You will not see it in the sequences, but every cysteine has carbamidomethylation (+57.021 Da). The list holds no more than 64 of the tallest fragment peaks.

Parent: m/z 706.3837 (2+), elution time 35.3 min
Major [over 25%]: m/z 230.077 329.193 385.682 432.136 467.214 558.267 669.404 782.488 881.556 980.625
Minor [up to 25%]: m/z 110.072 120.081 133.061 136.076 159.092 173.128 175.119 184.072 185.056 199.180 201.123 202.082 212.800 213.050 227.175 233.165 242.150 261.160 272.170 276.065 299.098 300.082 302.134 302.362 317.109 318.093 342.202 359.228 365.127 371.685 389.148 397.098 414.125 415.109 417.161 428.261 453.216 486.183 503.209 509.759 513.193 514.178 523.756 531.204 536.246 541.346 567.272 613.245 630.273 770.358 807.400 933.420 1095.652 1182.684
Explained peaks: 175.119 (y1 +R) | 272.170 (y2 +P) | 329.193 (y3 +G) | 428.261 (y4 +V) | 541.346 (y5 +I) | 669.404 (y6 +Q) | 782.488 (y7 +L) | 881.556 (y8 +V) | 980.625 (y9 +V) | 1095.652 (y10 +D) | 1182.684 (y11 +S) | 230.077 (b2 +ND) | 317.109 (b3 +S) | 432.136 (b4 +D) | 531.204 (b5 +V) | 630.273 (b6 +V) | 213.050 (b2-NH3) | 299.098 (b3-H2O) | 300.082 (b3-NH3) | 414.125 (b4-H2O) | 415.109 (b4-NH3) | 513.193 (b5-H2O) | 514.178 (b5-NH3) | 613.245 (b6-NH3) | 202.082 (a2) | 503.209 (a5) | 242.150 (int LQ) | 302.134 (int SDV) | 318.093 (int DSD) | 417.161 (int DSDV)
Interpretation: NDSDVVLQIVGPR, 99%
Calculated monoisotopic mass: 1410.7467 Da | Error: +4.4 ppm | Bonds covered: 11 of 12 | Measured neutral mass: 1410.753 Da

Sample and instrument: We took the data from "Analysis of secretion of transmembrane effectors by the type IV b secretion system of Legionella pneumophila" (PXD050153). In terms of species, the sample is from Legionella pneumophila. Digested with trypsin. Peptides were fragmented with HCD and the spectra were recorded on Q Exactive.